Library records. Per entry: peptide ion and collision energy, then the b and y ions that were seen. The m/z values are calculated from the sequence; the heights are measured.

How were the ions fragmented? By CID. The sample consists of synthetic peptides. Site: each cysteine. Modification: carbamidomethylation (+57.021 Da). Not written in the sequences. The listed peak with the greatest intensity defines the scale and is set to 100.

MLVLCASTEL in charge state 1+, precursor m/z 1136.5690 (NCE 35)
344.200 <3> (b3)
449.224 <2> (y4)
457.284 <4> (b4)
520.261 <2> (y5)
617.315 <14> (b5)
680.292 <12> (y6)
688.352 <33> (b6)
775.384 <13> (b7)
793.376 <15> (y7)
876.432 <16> (b8)
892.444 <19> (y8)
1005.529 <100> (y9)

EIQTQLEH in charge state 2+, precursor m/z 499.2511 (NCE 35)
156.077 <7> (y1)
243.134 <11> (b2)
285.119 <22> (y2)
371.193 <15> (b3)
378.188 <56> (y6^2)
398.203 <67> (y3)
434.730 <11> (y7^2)
472.240 <11> (b4)
526.262 <37> (y4)
600.299 <4> (b5)
627.310 <100> (y5)
713.383 <4> (b6)
755.368 <30> (y6)

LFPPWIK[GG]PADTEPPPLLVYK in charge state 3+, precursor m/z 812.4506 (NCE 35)
463.789 <80> (y8^2)
720.393 <70> (y13^2)
754.429 <10> (b6)
755.390 <40> (b12^2)
829.518 <10> (y7)
926.571 <100> (y8)
1039.570 <40> (y17^2)
1088.096 <30> (y18^2)

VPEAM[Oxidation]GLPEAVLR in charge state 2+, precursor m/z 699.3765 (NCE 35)
288.203 <4> (y2)
326.171 <7> (b3)
387.271 <7> (y3)
397.208 <7> (b4)
399.248 <8> (y7^2)
458.309 <10> (y4)
501.276 <3> (y9^2)
536.795 <2> (y10^2)
544.244 <9> (b5)
587.351 <4> (y5)
601.265 <6> (b6)
649.842 <100> (y12^2)
684.404 <87> (y6)
714.349 <19> (b7)
797.488 <8> (y7)
811.402 <1> (b8)
854.509 <29> (y8)
940.444 <3> (b9)
1001.545 <15> (y9)
1011.482 <2> (b10)
1072.582 <16> (y10)
1110.550 <3> (b11)
1201.625 <8> (y11)
1223.634 <2> (b12)

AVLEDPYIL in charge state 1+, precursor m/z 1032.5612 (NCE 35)
505.302 <12> (y4)
528.266 <2> (b5)
620.329 <3> (y5)
749.372 <2> (y6)
788.383 <15> (b7)
862.456 <4> (y7)
901.467 <100> (b8)

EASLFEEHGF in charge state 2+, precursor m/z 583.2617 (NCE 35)
201.087 <3> (b2)
223.108 <1> (y2)
288.119 <2> (b3)
360.167 <8> (y3)
383.164 <43> (y6^2)
401.203 <2> (b4)
439.706 <6> (y7^2)
483.222 <15> (y8^2)
489.209 <25> (y4)
500.722 <2> (b9^2)
548.271 <4> (b5)
618.252 <82> (y5)
677.314 <2> (b6)
765.320 <100> (y6)
878.404 <9> (y7)
943.416 <1> (b8)
965.436 <15> (y8)
1000.437 <2> (b9)